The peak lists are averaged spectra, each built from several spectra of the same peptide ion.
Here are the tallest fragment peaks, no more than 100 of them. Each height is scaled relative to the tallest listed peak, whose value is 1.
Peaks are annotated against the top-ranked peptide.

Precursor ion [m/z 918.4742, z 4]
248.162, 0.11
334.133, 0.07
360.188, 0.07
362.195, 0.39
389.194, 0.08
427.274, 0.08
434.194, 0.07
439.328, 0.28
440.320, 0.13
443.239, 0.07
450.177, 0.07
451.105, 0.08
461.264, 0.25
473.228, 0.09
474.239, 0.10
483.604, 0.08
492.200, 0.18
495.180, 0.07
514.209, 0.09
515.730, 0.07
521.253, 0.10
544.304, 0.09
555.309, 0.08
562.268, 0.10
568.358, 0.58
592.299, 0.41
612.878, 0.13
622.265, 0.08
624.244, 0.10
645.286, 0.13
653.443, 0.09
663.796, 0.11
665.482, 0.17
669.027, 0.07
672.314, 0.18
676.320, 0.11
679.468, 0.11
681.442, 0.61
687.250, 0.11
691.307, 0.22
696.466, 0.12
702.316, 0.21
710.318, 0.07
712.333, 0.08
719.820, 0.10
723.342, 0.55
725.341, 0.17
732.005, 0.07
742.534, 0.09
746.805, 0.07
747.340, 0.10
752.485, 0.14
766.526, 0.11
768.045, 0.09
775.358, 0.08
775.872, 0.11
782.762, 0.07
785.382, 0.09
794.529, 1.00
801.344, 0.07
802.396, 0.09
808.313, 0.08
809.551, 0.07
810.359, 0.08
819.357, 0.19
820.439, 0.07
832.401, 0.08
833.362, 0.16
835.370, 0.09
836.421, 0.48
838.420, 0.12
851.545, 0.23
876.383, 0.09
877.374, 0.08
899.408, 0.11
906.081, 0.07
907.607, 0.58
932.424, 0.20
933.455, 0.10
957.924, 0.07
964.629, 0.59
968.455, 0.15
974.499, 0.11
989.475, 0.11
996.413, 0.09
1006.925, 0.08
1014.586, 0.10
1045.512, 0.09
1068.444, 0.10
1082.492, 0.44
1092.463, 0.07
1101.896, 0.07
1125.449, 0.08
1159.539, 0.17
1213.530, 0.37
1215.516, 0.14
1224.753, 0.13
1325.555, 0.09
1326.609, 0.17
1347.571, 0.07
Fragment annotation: y2+ +TK = 248.162, y3+ +N = 362.195, y4+ +V = 461.264, y5+ +M = 592.299, y6+ +M = 723.342, y7+ +L = 836.421, y9+ +DM = 1082.492, y10+ +M = 1213.530, y11+ +L = 1326.609, y11++ = 663.796, b4+ = 439.328, b5+ +E = 568.358, b6+ +I = 681.442, b7+ +L = 794.529, b8+ +L = 907.607, b9+ +G = 964.629, b11+ +PY = 1224.753, y13-H2O++ = 775.872, y15-NH3++ = 876.383, y16-NH3++ = 957.924, y21-NH3++ = 1215.516, a6+ = 653.443, a7+ = 766.526, internal LLMD = 473.228, internal MYEA = 495.180, internal PVMYEA = 691.307
Best match: VIIIEILLGPYMGPVMYEAQ[+0.9840]LLMDMLMMVNTK
P(correct): 99%
Chemical formula: C167H276N34O45S6 | Explained intensity: 51% | Residues the ladder does not order: V1-I4, P10-Y11, M12-L21, D24-M25, T31-K32

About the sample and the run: Species of origin: Zea mays. Fragment ions were generated by CID.